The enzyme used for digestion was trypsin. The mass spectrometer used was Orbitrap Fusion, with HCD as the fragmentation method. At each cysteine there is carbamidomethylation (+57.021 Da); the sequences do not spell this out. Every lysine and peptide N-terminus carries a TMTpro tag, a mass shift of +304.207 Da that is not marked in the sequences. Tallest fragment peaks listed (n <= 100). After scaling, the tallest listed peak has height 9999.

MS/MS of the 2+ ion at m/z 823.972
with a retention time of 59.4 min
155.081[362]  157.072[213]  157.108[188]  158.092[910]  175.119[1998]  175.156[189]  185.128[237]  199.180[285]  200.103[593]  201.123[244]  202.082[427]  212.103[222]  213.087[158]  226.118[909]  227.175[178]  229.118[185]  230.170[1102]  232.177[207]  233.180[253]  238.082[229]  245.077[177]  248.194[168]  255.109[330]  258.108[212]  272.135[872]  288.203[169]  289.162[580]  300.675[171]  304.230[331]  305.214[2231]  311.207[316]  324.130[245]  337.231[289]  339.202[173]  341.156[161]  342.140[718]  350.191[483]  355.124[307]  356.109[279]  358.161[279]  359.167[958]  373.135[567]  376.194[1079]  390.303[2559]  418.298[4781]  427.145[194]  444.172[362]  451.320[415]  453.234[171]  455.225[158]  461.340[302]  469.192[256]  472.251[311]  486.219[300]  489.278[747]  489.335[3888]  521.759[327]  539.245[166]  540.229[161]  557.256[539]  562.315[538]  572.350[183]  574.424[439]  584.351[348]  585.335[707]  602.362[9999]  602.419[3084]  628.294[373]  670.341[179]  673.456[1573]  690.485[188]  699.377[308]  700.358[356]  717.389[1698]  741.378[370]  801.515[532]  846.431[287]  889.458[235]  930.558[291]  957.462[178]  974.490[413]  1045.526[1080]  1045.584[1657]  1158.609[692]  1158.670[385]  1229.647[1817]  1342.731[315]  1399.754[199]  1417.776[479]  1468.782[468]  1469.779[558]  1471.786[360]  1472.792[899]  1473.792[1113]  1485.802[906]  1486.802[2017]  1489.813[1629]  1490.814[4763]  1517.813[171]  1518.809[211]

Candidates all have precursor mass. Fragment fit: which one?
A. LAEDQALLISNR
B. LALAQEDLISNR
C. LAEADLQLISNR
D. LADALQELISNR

Pick B, LALAQEDLISNR.

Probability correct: 0.99
Peak annotations: {"y1-18": 157.11, "y1-17": 158.09, "y1": 175.12, "int. AL": 185.13, "int. LI-28": 199.18, "int. AQ": 200.10, "int. IS": 201.12, "int. SN": 202.08, "int. LI": 227.18, "int. DL": 229.12, "int. ED": 245.08, "int. QE": 258.11, "y2-17": 272.14, "y2": 289.16, "whole tag": 305.21, "y6-18(2+)": 350.19, "int. QED-18": 355.12, "int. EDL": 358.16, "y3-17": 359.17, "int. QED": 373.14, "y3": 376.19, "a1": 390.30, "b1": 418.30, "int. AQED": 444.17, "a2": 461.34, "y4-17": 472.25, "int. QEDL": 486.22, "y4": 489.28, "b2": 489.34, "a3": 574.42, "y5-18": 584.35, "y5-17": 585.34, "y5": 602.36, "b3": 602.42, "b4": 673.46, "y6-18": 699.38, "y6-17": 700.36, "y6": 717.39, "b5": 801.52, "y7": 846.43, "b6": 930.56, "y8-17": 957.46, "y8": 974.49, "y9": 1045.53, "b7": 1045.58, "y10": 1158.61, "b8": 1158.67, "y11": 1229.65}